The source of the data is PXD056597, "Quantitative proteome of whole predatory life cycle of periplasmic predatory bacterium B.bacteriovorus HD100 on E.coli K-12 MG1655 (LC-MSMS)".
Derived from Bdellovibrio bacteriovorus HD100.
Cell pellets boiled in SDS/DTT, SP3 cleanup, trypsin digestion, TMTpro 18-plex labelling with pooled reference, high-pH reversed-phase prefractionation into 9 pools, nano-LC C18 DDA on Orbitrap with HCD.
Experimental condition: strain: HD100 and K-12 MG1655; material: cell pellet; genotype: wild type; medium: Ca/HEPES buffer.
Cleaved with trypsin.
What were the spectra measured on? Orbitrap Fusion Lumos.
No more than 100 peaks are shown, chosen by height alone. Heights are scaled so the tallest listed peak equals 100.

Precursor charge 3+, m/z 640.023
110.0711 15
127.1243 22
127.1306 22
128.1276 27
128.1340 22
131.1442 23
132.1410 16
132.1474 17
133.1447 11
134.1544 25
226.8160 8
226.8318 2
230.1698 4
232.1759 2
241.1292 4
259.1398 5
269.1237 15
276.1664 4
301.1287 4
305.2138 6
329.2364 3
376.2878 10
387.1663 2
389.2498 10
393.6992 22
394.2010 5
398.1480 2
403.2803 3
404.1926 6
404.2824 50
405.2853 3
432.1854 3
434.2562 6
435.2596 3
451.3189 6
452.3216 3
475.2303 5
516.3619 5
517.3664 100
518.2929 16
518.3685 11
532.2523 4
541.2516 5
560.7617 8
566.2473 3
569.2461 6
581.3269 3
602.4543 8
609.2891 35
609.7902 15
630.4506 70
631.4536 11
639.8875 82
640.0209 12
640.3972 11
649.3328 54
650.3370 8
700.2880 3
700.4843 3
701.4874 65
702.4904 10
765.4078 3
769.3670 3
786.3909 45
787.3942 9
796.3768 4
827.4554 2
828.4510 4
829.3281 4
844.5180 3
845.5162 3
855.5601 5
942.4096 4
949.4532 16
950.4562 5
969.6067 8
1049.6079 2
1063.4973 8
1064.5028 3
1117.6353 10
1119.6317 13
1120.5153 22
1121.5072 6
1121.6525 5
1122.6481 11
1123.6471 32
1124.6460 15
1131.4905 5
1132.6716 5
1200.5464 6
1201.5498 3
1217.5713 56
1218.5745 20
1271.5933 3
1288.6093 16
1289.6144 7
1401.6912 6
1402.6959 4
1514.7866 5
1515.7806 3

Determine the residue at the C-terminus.
That is arginine (R).

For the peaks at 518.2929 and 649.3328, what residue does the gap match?
Gap of 131.0399 observed, consistent with residue mass 131.0405 for methionine (M).

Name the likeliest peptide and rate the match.
(tmtpro)-VLIAPGNYHMEITR (99%)

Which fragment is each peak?
276.1664 y2, 389.2498 y3, 518.2929 y4, 649.3328 y5, 786.3909 y6, 393.6992 y6²⁺, 949.4532 y7, 475.2303 y7²⁺, 1063.4973 y8, 532.2523 y8²⁺, 1120.5153 y9, 560.7617 y9²⁺, 1217.5713 y10, 609.2891 y10²⁺, 1288.6093 y11, 1401.6912 y12, 1514.7866 y13, 404.2824 b1, 517.3664 b2, 630.4506 b3, 701.4874 b4, 855.5601 b6, 969.6067 b7, 1132.6716 b8, 765.4078 b11²⁺, 259.1398 y2-NH3, 769.3670 y6-NH3, 1200.5464 y10-NH3, 1271.5933 y11-NH3, 376.2878 a1, 602.4543 a3, 640.0209 p³⁺, 269.1237 internal-PGN, 301.1287 internal-YH, 398.1480 internal-HME, 432.1854 internal-PGNY, 569.2461 internal-PGNYH, 700.2880 internal-PGNYHM, 110.0711 imm H, 305.2138 whole tag, 127.1243 tag reporter, 127.1306 tag reporter, 128.1276 tag reporter, 128.1340 tag reporter, 131.1442 tag reporter, 132.1410 tag reporter, 132.1474 tag reporter, 133.1447 tag reporter, 134.1544 tag reporter, 394.2010 y6²⁺+i, 405.2853 b1+i, 518.3685 b2+i, 609.7902 y10²⁺+i, 631.4536 b3+i, 650.3370 y5+i, 702.4904 b4+i, 787.3942 y6+i, 950.4562 y7+i, 1064.5028 y8+i, 1201.5498 y10-NH3+i, 1218.5745 y10+i, 1289.6144 y11+i, 1402.6959 y12+i, 1515.7806 y13+i

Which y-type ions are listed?
y2, y3, y4, y5, y6, y7, y8, y9, y10, y11, y12 and y13.

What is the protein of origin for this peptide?
Protein-glutamate methylesterase/protein-glutamine glutaminase (cheB, P62635), residues 232 to 245.